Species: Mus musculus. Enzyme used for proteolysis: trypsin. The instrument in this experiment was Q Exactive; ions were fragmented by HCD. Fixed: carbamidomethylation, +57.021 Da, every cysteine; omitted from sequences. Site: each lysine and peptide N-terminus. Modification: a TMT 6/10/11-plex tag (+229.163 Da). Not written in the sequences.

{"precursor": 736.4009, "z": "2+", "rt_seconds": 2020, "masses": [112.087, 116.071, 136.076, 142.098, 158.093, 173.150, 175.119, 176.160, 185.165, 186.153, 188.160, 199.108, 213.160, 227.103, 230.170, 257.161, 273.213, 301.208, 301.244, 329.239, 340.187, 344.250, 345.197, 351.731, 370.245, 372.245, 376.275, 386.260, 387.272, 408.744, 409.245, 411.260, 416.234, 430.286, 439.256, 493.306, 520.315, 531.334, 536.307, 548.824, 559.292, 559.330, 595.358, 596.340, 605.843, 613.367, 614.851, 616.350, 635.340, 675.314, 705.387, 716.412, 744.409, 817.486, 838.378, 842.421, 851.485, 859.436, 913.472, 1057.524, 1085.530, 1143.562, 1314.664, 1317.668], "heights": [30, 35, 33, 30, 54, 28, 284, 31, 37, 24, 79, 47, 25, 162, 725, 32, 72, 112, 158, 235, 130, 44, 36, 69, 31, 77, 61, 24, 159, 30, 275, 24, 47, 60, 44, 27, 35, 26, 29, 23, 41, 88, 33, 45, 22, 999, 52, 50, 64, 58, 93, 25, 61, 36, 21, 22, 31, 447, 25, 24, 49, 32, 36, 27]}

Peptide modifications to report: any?
No, nothing to report.

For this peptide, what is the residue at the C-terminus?
R = arginine.

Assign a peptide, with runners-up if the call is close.
VTEGQDPELVR (0.99)

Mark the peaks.
y1 +R at 175.119, y3 +LV at 387.272, y5 +PE at 613.367, y8 +GQD at 913.472, y10 +TE at 1143.562, b1 +V at 329.239, b2 +T at 430.286, b3 +E at 559.330, b4 +G at 616.350, b5 +Q at 744.409, b6 +D at 859.436, b8 +PE at 1085.530, y1-NH3 at 158.093, y2-NH3 at 257.161, y3-NH3 at 370.245, y5-H2O at 595.358, y5-NH3 at 596.340, a1 at 301.244, a3 at 531.334, a5 at 716.412, internal LV-CO at 185.165, internal PE-CO at 199.108, internal LV at 213.160, internal PE at 227.103, internal PEL at 340.187, internal PELV at 439.256, imm. R-NH3 at 112.087, tag ion at 230.170

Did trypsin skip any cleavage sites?
The peptide contains none.

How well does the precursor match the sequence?
Since the calculated m/z is 736.4013, the error works out to -0.6 ppm.

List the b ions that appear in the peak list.
b1, b2, b3, b4, b5, b6 and b8.

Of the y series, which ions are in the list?
y1, y3, y5, y8 and y10.